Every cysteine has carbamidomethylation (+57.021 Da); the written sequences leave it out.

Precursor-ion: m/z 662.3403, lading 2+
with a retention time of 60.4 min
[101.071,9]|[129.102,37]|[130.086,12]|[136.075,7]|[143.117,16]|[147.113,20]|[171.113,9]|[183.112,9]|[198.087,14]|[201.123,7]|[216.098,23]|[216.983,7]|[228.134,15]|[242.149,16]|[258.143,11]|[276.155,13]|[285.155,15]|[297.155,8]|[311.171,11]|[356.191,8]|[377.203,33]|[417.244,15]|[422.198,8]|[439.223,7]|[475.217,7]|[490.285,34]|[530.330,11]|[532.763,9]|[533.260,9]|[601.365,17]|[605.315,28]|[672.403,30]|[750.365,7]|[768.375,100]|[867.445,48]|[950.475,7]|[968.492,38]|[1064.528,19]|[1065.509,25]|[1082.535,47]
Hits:
- AGINTVYDLTEK - 99%
Modifications: none | Formula: C58H94N14O21 | Calculated monoisotopic mass: 1322.6718 Da | Explained intensity: 84% | Residues the ladder does not order: A1-I3
Explained peaks:
101.071  a(2)
129.102  y(1)-H2O
130.086  y(1)-NH3
136.075  imm(Y)
143.117  int(GI-CO)
147.113  y(1)
171.113  int(GI)
183.112  int(TV-H2O)
198.087  int(NT-H2O)
201.123  int(TV)
216.098  int(NT)
228.134  int(IN)
242.149  b(3)
258.143  y(2)-H2O
276.155  y(2)
285.155  int(GIN)
356.191  b(4)
377.203  y(3)
490.285  y(4)
532.763  y(9)-H2O²⁺
533.260  y(9)-NH3²⁺
605.315  y(5)
750.365  y(6)-H2O
768.375  y(6)
867.445  y(7)
950.475  y(8)-H2O
968.492  y(8)
1064.528  y(9)-H2O
1065.509  y(9)-NH3
1082.535  y(9)
Probable co-eluting peptide: LKQPSSLSQDDIAALGNVK [z=3] - y(4) 417.244, y(5) 530.330, y(6) 601.365, y(7) 672.403

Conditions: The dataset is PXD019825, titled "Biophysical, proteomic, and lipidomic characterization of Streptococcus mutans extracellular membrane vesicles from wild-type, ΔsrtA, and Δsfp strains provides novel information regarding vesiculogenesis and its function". The sample originates from Streptococcus mutans serotype C. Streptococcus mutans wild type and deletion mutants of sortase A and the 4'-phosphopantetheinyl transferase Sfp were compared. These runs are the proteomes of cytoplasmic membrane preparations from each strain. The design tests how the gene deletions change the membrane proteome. Sample details: material: cytoplasmic membrane; medium: Terleckyj defined medium; genotype: wild type. Enzyme used for proteolysis: trypsin. These spectra were measured on Q Exactive HF.